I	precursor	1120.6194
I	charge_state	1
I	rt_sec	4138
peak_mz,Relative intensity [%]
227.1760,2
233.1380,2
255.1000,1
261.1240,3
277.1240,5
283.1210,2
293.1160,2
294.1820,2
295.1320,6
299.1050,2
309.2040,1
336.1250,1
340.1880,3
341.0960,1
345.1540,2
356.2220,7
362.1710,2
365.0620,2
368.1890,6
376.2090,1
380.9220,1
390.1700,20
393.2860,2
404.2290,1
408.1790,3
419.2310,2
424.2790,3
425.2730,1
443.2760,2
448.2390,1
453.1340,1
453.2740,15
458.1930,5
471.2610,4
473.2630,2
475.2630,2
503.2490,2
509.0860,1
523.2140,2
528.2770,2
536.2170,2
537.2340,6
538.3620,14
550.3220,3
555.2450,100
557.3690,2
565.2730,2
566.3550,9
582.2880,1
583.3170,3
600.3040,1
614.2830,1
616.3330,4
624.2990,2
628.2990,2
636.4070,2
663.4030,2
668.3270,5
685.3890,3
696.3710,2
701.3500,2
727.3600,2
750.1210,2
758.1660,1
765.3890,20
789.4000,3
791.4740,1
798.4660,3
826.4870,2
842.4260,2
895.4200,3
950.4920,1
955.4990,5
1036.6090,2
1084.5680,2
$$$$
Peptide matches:
1. LLEPIPYEF - 0.90
Modified residues: none
Formula: C56H81N9O15
Calculated monoisotopic mass: 1119.5852 Da
Matched intensity: 71%
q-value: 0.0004
Taxon: Homo sapiens
Annotation:
295.1320: y2
458.1930: y3
555.2450: y4
668.3270: y5
765.3890: y6
227.1760: b2
356.2220: b3
453.2740: b4
566.3550: b5
663.4030: b6
826.4870: b7
955.4990: b8
277.1240: y2-H2O
537.2340: y4-H2O
425.2730: a4
538.3620: a5
261.1240: internal PY
293.1160: internal YE
340.1880: internal LEP
390.1700: internal PYE
471.2610: internal PIPY
503.2490: internal IPYE
600.3040: internal PIPYE

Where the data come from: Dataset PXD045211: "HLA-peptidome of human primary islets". Species of origin: Homo sapiens. Experimental condition: material: pancreatic islets; clinical group: non-diabetic donor; treatment: none (untreated); extract: HLA class I-bound peptides (W6/32 immunoprecipitation). The peptides were analyzed without enzymatic digestion. Recorded on timsTOF SCP.